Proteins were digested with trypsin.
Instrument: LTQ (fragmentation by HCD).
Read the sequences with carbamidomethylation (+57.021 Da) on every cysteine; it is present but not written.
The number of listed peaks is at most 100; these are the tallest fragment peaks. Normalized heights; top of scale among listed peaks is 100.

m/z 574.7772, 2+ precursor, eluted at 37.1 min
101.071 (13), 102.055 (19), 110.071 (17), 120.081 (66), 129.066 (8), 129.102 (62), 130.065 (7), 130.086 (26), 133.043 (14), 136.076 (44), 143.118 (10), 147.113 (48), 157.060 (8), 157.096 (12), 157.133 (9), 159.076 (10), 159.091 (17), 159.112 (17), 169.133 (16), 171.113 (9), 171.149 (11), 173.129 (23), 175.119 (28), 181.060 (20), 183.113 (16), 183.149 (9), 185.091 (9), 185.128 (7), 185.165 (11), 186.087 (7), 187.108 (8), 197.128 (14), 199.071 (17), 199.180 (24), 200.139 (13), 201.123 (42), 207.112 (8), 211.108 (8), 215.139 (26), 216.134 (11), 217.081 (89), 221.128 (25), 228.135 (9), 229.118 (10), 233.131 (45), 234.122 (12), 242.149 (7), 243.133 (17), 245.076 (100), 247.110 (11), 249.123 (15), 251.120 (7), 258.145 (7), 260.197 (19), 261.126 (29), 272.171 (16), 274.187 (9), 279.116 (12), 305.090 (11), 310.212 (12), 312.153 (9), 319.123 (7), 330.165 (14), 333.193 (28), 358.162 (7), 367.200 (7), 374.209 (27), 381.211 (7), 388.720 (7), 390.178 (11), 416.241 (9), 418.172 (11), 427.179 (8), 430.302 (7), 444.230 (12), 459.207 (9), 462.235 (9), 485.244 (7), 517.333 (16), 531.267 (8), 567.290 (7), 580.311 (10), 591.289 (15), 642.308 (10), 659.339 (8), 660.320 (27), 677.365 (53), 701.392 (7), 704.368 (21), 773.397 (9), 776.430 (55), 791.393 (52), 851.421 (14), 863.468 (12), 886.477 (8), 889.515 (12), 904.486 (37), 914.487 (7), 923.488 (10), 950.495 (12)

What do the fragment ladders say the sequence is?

Neutral mass 1147.540 Da (precursor m/z 574.7772, 2+).

y series, C-terminal end first, starting from the mass of water plus a proton (19.018):
y1 147.113: +128.095 = K
y2 333.193: +186.080 = W
y3 462.235: +129.042 = E
y4 591.289: +129.054 = E
y5 704.368: +113.079 = L/I
y6 791.393: +87.025 = S
y7 904.486: +113.093 = L/I
The last y ion falls 244.06 short of MH+, which corresponds to a gap that could be D + E

Series: b; read from: N-terminus; start: a proton (1.007):
b2 245.076: +244.069 = a gap that could be D + E, or M(+15.99) + P
b3 358.162: +113.086 = L/I

The steps fix (244.069 Da)LSLEEWK, where a mass stands for residues that they leave open. I and L are not distinguished.

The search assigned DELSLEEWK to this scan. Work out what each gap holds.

DE weighs 244.070, for the gap of 244.069.
Total: 1147.540 Da calculated, 1147.540 Da from the precursor.

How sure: almost certain
Labelled peaks: E immonium (102.055), y1-H2O+ (129.102), y1-NH3+ (130.086), y1+ (147.113), W immonium (159.091), a2+ (217.081), b2+ (245.076), a3+ (330.165), y2+ (333.193), b3+ (358.162), b4-H2O+ (427.179), y3-H2O+ (444.230), int(SLEE) (459.207), y3+ (462.235), y4+ (591.289), y5+ (704.368), y6-H2O+ (773.397), y6+ (791.393), y7-H2O+ (886.477), y7+ (904.486)
Another precursor seems to contribute: SKVESELSSVCSGILK, 3+, precursor 574.97. Ions: b2+ (216.134), y2+ (260.197), y4+ (430.302), y5+ (517.333), b6+ (660.320), y6+ (677.365), y7+ (776.430), y8+ (863.468), y9+ (950.495)